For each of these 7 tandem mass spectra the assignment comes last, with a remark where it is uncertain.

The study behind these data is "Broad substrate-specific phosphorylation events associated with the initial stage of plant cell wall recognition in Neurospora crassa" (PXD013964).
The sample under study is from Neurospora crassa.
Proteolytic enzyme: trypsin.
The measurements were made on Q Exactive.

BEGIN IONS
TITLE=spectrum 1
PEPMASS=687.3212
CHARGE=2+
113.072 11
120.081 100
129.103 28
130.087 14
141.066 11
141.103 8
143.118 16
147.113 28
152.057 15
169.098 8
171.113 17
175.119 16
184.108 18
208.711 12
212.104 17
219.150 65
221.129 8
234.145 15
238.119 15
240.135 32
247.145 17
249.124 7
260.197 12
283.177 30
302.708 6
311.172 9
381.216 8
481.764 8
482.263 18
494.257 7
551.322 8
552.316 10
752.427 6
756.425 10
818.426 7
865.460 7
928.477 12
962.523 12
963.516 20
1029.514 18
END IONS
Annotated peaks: y1+ +K at 147.113, y2+ +L at 260.197, b2+ +VF at 247.145, y1-H2O+ at 129.103, y1-NH3+ at 130.087, y7-H3PO4+ at 756.425, y9-H3PO4+ at 928.477, y10-H3PO4+ at 1029.514, a2+ at 219.150, int FT-CO at 221.129, int FT at 249.124, Imm-F at 120.081
First choice: VFTGDNES[+79.9663]AILK - 0.90

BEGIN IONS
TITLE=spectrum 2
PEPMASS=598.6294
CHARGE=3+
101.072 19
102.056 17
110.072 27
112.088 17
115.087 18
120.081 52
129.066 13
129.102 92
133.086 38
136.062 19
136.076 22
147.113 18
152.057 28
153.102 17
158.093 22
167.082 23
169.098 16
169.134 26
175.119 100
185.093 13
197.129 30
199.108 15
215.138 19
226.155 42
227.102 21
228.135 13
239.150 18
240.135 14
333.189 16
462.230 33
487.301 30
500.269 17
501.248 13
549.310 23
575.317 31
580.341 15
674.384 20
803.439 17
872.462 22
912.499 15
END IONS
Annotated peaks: y1+ +R at 175.119, y3+ +SA at 333.189, y4+ +E at 462.230, y5+ +L at 575.317, y6+ +V at 674.384, y1-NH3+ at 158.093, Imm-Q at 101.072, Imm-E at 102.056, Imm-R-NH3 at 112.088
First choice: IKQES[+79.9663]PEEVVLESAR - 0.90

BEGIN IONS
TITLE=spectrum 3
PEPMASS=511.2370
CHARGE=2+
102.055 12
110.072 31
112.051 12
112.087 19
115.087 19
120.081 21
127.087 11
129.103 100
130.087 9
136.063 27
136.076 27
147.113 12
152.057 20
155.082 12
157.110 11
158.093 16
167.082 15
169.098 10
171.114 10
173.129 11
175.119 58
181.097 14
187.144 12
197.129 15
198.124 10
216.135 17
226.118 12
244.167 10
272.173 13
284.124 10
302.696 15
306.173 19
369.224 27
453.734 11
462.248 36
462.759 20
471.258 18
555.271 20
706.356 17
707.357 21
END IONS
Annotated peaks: y1+ +R at 175.119, y2+ +P at 272.173, y3+ +P at 369.224, y1-H2O+ at 157.110, y1-NH3+ at 158.093, b5-H3PO4+ at 555.271, prec-H3PO4++ at 462.248, Imm-R-NH3 at 112.087
First choice: RPSMT[+79.9663]PPR - 0.65; or RPS[+79.9663]MTPPR - 0.20
The fragments leave the site open.

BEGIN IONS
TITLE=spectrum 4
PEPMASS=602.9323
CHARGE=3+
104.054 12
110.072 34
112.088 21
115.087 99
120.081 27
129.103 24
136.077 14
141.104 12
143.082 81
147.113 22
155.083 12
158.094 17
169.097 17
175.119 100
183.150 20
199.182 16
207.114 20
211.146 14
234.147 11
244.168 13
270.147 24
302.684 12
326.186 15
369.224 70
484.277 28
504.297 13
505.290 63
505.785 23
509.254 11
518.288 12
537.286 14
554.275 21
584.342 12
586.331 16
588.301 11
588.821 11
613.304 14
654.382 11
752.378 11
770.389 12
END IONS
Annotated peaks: y1+ +R at 175.119, y3+ +PP at 369.224, b2+ +AA at 143.082, y1-NH3+ at 158.094, y6-NH3+ at 613.304, y8-H3PO4+ at 770.389, a2+ at 115.087, Imm-M at 104.054, Imm-H at 110.072, Imm-R-NH3 at 112.088
First choice: AAADTMLHQAS[+79.9663]SSSPPR - 0.30; or AAADTMLHQASSSS[+79.9663]PPR - 0.20; or AAADTMLHQASS[+79.9663]SSPPR - 0.20; or AAADTMLHQASSS[+79.9663]SPPR - 0.10
The fragments leave the site open.

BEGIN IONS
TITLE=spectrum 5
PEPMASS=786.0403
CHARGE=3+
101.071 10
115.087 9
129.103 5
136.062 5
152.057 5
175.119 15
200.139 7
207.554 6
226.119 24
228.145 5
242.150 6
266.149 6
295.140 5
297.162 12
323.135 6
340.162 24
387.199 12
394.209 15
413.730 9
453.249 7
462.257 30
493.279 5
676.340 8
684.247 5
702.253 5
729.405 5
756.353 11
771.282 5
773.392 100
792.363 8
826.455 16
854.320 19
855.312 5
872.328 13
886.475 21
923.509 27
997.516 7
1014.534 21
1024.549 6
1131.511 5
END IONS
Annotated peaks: y1+ +R at 175.119, y6+ at 676.340, y7+ +P at 773.392, y7++ at 387.199, y8+ +I at 886.475, y9+ +Q at 1014.534, b2+ +RA at 228.145, b6+ at 702.253, b14++ at 792.363, y9-NH3+ at 997.516, b6-H2O+ at 684.247, b7-H2O+ at 771.282, b8-H2O+ at 872.328, b11-H3PO4+ at 1131.511, int PQ at 226.119, int IQ at 242.150, int PQN at 340.162, int PQNI at 453.249, Imm-Q at 101.071
First choice: RAS[+79.9663]GSYSTPQNIQIPSQQASR - 0.60; or RASGS[+79.9663]YSTPQNIQIPSQQASR - 0.15; or RASGSY[+79.9663]STPQNIQIPSQQASR - 0.10
The fragments leave the site open.

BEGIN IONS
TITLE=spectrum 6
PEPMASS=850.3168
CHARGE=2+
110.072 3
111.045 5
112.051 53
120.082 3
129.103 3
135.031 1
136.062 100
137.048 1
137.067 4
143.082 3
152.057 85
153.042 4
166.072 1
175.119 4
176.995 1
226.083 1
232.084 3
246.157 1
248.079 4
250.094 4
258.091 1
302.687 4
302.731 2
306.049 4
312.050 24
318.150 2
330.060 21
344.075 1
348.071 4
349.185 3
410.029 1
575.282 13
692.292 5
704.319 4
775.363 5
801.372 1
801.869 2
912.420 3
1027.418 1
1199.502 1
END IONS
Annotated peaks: y1+ +R at 175.119, y3+ +SS at 349.185, y5+ +PE at 575.282, y6+ +E at 704.319, y7+ +A at 775.363, y8+ +H at 912.420, y11+ +GDD at 1199.502, y13-H3PO4++ at 692.292, Imm-H at 110.072
First choice: SMT[+79.9663]TGDDHAEPESSR - 0.45; or SMTT[+79.9663]GDDHAEPESSR - 0.25; or S[+79.9663]MTTGDDHAEPESSR - 0.20
The fragments leave the site open.

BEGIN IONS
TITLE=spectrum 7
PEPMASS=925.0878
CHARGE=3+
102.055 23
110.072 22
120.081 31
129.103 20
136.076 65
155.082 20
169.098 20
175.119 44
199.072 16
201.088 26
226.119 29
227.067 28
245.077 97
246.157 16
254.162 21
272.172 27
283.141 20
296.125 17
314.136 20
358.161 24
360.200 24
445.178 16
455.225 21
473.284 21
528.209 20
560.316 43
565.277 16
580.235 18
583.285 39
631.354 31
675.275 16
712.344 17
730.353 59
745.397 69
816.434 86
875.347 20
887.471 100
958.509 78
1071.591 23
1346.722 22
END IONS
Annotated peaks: y1+ +R at 175.119, y2+ +A at 246.157, y3+ +N at 360.200, y4+ +L at 473.284, y5+ +S at 560.316, y6+ +A at 631.354, y7+ +N at 745.397, y8+ +A at 816.434, y9+ +A at 887.471, y10+ +A at 958.509, y11+ +L at 1071.591, b2-NH3+ at 199.072, b5-H3PO4+ at 455.225, b7-H3PO4+ at 583.285, b8-H3PO4+ at 730.353, int EA at 201.088, int PSE-H2O at 296.125, int PSE at 314.136, int PSEM at 445.178, Imm-E at 102.055, Imm-F at 120.081
First choice: TNS[+79.9663]GLGAFPSEMTEAELAAANASLNAR - 0.70; or T[+79.9663]NSGLGAFPSEMTEAELAAANASLNAR - 0.15; or TNSGLGAFPSEMT[+79.9663]EAELAAANASLNAR - 0.10; or TNSGLGAFPS[+79.9663]EMTEAELAAANASLNAR - 0.05
The fragments leave the site open.